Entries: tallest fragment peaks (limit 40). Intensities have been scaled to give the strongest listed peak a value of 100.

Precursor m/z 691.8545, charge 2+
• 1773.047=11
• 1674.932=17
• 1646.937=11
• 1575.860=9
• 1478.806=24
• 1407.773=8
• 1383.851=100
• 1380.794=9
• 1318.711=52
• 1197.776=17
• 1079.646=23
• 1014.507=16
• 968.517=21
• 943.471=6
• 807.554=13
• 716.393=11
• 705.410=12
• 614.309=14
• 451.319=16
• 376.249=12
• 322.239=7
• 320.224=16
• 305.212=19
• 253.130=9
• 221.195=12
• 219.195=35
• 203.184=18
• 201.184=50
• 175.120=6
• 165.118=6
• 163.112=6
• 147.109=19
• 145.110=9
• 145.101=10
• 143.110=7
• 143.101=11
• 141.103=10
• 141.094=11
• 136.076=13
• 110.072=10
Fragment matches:
* 175.120 = y1+ +R
* 376.249 = b1+ +[iTRAQ8plex]-A
* 705.410 = b4+ +LTD
* 614.309 = y5-CH4SO+
* 943.471 = y8-CH4SO+
* 305.212 = tag ion
Sequence: [iTRAQ8plex]-ALTDMPQM[Oxidation]R, probability 25% / [iTRAQ8plex]-ALTDM[Oxidation]PQMR, probability 25%

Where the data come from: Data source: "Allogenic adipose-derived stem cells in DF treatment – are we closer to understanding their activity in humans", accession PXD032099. The sample material stems from Homo sapiens. Sample conditions: material: wound scraping; clinical group: neuropathic diabetic foot ulcer. Proteins were subjected to digestion with trypsin. The mass spectrometer used for acquisition was Q Exactive. Where isotope peaks gave a fragment's charge, it was converted to its singly charged m/z.